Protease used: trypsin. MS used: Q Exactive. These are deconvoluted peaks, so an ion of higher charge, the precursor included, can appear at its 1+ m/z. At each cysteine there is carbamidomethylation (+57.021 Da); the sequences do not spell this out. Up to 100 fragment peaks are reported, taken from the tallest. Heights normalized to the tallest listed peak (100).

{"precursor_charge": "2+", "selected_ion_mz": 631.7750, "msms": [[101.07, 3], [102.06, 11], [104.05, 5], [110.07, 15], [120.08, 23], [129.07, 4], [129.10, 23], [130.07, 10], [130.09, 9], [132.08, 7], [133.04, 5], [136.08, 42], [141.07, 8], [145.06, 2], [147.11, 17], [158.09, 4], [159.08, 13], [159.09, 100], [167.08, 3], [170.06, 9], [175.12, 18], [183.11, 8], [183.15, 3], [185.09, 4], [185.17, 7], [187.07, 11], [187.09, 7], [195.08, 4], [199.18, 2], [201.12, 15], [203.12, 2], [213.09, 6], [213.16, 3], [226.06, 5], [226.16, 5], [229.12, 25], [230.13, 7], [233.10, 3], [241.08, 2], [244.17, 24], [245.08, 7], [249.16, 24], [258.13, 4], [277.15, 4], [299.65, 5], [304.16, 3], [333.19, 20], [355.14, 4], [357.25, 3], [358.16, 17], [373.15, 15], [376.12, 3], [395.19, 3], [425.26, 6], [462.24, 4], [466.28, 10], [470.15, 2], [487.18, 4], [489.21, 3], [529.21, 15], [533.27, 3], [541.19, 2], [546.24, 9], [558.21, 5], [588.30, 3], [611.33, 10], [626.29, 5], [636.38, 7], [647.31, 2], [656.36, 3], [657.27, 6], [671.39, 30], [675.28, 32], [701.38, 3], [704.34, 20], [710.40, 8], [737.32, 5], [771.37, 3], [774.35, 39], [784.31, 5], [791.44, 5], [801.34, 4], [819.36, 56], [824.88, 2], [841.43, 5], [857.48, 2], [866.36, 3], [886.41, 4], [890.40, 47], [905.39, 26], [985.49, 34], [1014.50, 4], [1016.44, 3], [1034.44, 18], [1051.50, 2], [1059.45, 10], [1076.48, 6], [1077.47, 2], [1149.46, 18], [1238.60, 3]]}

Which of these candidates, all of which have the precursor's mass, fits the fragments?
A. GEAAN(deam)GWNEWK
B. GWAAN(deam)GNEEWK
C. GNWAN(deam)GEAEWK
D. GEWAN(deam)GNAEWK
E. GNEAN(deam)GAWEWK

Option: D; peptide: GEWAN(deam)GNAEWK. Match counts for b and y ions: 6 for A, 3 for B, 6 for C, 11 for D and 5 for E.

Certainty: very high, 99%
Peak identities:
- 147.11: y1+
- 333.19: y2+
- 462.24: y3+
- 533.27: y4+
- 647.31: y5+
- 704.34: y6+
- 819.36: y7+
- 890.40: y8+
- 1076.48: y9+
- 187.07: b2+
- 373.15: b3+
- 129.10: y1-H2O+
- 130.09: y1-NH3+
- 1059.45: y9-NH3+
- 355.14: b3-H2O+
- 159.08: a2+
- 102.06: E immonium
- 159.09: W immonium